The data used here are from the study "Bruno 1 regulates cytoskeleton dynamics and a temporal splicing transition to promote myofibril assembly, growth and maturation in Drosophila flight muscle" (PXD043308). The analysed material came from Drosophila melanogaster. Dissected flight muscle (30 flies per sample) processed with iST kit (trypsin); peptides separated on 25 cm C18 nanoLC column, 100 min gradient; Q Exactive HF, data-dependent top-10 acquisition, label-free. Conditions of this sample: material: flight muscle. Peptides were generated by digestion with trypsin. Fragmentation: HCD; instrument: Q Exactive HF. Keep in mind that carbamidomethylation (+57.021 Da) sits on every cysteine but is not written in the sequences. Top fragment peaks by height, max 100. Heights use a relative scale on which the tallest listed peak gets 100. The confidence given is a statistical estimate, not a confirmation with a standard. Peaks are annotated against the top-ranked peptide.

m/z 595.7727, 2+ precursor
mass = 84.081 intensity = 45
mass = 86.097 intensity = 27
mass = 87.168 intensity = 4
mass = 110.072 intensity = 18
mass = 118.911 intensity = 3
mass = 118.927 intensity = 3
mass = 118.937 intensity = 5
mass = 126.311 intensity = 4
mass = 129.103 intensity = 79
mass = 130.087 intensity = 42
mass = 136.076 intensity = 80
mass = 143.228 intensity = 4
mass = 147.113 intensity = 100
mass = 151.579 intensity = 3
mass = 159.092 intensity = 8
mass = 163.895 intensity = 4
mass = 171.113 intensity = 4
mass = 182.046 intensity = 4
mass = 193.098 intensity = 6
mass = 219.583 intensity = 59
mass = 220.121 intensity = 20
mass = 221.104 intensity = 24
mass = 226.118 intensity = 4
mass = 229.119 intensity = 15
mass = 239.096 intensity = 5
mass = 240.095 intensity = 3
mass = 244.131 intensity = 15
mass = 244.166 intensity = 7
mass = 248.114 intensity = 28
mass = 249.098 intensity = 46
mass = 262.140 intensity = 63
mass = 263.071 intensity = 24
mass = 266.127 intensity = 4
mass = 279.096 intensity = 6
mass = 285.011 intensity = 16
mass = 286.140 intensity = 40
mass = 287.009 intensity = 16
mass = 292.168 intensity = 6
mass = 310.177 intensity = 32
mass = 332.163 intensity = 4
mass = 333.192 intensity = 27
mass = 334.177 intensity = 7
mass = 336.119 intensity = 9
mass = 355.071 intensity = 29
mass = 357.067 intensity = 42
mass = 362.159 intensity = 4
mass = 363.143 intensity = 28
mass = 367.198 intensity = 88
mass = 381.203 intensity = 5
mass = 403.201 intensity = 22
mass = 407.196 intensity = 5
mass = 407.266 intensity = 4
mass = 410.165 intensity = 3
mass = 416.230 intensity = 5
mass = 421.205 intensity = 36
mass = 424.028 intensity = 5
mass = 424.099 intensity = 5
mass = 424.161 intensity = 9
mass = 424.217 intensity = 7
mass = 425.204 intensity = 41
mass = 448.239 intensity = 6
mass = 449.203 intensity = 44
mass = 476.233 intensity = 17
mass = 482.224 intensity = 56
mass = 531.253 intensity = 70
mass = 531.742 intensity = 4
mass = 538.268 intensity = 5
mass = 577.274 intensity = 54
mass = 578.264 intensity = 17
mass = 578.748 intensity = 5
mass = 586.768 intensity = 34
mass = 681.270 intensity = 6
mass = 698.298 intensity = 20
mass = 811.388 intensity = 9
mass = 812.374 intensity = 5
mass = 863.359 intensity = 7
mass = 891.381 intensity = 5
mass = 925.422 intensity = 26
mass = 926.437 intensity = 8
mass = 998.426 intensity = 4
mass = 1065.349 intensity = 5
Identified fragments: y1 +K (147.113) | y2 +Y (310.177) | y3 +N (424.217) | y4 +N (538.268) | y5 +C (698.298) | y6 +L (811.388) | y7 +N (925.422) | y8 2+ +H (531.742) | b2 +QH (266.127) | y1-H2O (129.103) | y1-NH3 (130.087) | y2-H2O (292.168) | y3-NH3 (407.196) | y5-NH3 (681.270) | b2-H2O (248.114) | b2-NH3 (249.098) | b3-H2O (362.159) | b3-NH3 (363.143) | b4-NH3 (476.233) | b7-H2O (863.359) | precursor-H2O 2+ (586.768) | immonium K-NH3 (84.081) | immonium L/I (86.097) | immonium H (110.072) | immonium Y (136.076)
Best match: QHNLCNNYK, very high, 99%
PTMs: only the fixed ones
Formula: C49H75N17O16S
Intensity explained: 41%
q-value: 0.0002
Protein match: V-type proton ATPase subunit C (Vha44, Q9V7N5)
Protein's organism: Drosophila melanogaster
Residues whose order the peaks leave open: none